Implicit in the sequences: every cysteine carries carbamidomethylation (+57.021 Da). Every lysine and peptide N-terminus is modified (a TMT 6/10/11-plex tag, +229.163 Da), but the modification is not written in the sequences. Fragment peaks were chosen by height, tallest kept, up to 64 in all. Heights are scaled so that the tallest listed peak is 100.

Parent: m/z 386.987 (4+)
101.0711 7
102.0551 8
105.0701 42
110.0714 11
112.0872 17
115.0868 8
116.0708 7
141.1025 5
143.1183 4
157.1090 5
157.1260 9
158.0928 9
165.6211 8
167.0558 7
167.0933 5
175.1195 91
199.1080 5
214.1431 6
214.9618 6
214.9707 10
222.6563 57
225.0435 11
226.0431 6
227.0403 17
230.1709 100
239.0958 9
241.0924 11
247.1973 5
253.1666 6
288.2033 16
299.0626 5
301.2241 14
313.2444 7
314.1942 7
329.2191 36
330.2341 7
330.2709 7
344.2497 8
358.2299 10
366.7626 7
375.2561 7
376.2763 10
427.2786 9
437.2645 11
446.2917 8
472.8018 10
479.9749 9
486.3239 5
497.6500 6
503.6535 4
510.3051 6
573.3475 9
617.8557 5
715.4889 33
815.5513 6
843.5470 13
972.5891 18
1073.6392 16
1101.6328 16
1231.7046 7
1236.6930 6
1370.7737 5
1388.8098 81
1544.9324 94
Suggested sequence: QKQEELRR, very high
Modified residues: only the fixed ones | Theoretical neutral mass: 1543.9200 Da | Explained intensity: 53% | Bonds covered: 6 of 7 | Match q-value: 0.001 | From protein: Espin (ESPN, B1AK53) | Organism: Homo sapiens | Observed mass: 1543.919 Da | Residues the ladder does not order: L6-R7
What each peak is:
101.0711 7 imm Q
102.0551 8 imm E
105.0701 42 unassigned
110.0714 11 unassigned
112.0872 17 imm R-NH3
115.0868 8 unassigned
116.0708 7 unassigned
141.1025 5 unassigned
143.1183 4 unassigned
157.1090 5 y1-H2O
157.1260 9 unassigned
158.0928 9 y1-NH3
165.6211 8 unassigned
167.0558 7 unassigned
167.0933 5 unassigned
175.1195 91 y1
199.1080 5 unassigned
214.1431 6 y3-NH3^2
214.9618 6 unassigned
214.9707 10 unassigned
222.6563 57 y3^2
225.0435 11 unassigned
226.0431 6 unassigned
227.0403 17 unassigned
230.1709 100 intact tag
239.0958 9 unassigned
241.0924 11 unassigned
247.1973 5 unassigned
253.1666 6 unassigned
288.2033 16 unassigned
299.0626 5 unassigned
301.2241 14 unassigned
313.2444 7 unassigned
314.1942 7 y2-NH3
329.2191 36 unassigned
330.2341 7 a1
330.2709 7 unassigned
344.2497 8 unassigned
358.2299 10 b1
366.7626 7 unassigned
375.2561 7 unassigned
376.2763 10 unassigned
427.2786 9 y3-NH3
437.2645 11 unassigned
446.2917 8 unassigned
472.8018 10 unassigned
479.9749 9 unassigned
486.3239 5 unassigned
497.6500 6 unassigned
503.6535 4 unassigned
510.3051 6 unassigned
573.3475 9 y4
617.8557 5 unassigned
715.4889 33 b2
815.5513 6 a3
843.5470 13 b3
972.5891 18 b4
1073.6392 16 a5
1101.6328 16 b5
1231.7046 7 unassigned
1236.6930 6 unassigned
1370.7737 5 unassigned
1388.8098 81 unassigned
1544.9324 94 precursor

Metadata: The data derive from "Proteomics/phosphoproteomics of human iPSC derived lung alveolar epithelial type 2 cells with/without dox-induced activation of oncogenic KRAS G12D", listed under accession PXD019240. Organism(s): Homo sapiens. The sample: strain: iPSC line with NKX2-1 GFP and SFTPC tdTomato reporters; material: iPSC-derived alveolar epithelial type 2 cells; genotype: doxycycline-inducible KRAS G12D in AAVS1; extract: whole proteome; tmt mix: doxycycline vs vehicle. The digestion used trypsin. Instrument = Q Exactive HF-X. The software merged each recognised isotope cluster into one peak at charge 1.